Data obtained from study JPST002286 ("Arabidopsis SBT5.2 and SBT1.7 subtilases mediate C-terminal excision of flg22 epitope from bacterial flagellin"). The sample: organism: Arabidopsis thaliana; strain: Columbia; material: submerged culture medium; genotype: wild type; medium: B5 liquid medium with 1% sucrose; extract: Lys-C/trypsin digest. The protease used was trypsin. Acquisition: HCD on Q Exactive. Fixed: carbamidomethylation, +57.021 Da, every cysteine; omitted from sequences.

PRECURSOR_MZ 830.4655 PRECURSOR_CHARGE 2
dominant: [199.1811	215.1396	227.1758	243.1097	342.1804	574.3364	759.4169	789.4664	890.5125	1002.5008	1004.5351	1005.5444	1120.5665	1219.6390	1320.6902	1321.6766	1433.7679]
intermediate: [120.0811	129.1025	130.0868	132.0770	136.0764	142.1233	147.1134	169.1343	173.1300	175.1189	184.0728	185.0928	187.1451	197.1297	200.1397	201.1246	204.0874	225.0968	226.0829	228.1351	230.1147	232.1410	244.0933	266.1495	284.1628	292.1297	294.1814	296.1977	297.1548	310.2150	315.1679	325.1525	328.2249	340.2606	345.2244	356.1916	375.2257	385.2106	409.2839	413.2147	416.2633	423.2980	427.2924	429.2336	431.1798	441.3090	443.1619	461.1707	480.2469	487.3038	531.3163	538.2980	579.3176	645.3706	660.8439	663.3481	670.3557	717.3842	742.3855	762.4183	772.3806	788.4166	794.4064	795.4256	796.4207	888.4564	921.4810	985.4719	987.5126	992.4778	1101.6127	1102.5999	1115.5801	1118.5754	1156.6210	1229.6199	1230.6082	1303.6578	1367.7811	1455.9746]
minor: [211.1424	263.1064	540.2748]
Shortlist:
#1 IILTVDDTPIREFK - 0.99
Mods: none
Theoretical neutral mass: 1658.9243 Da
Backbone bonds with an ion: 10 of 13
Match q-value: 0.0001
Protein: Xyloglucan endotransglucosylase/hydrolase protein 24 (XTH24, P24806)
Neutral mass: 1658.916 Da
Residues whose order the peaks leave open: P9-I10, R11-E12
Fragment ions: {"y1": 147.1134, "y2": 294.1814, "y4": 579.3176, "y6": 789.4664, "y7": 890.5125, "y8": 1005.5444, "y9": 1120.5665, "y10": 1219.6390, "y11": 1320.6902, "y11 2+": 660.8439, "y12": 1433.7679, "y12 2+": 717.3842, "b2": 227.1758, "b3": 340.2606, "b4": 441.3090, "y1-H2O": 129.1025, "y1-NH3": 130.0868, "y11-NH3": 1303.6578, "b4-H2O": 423.2980, "a2": 199.1811, "ILT-H2O internal": 310.2150, "ILT internal": 328.2249, "ILTV internal": 427.2924, "LTVD internal": 429.2336, "TVDD internal": 431.1798, "imm(F)": 120.0811}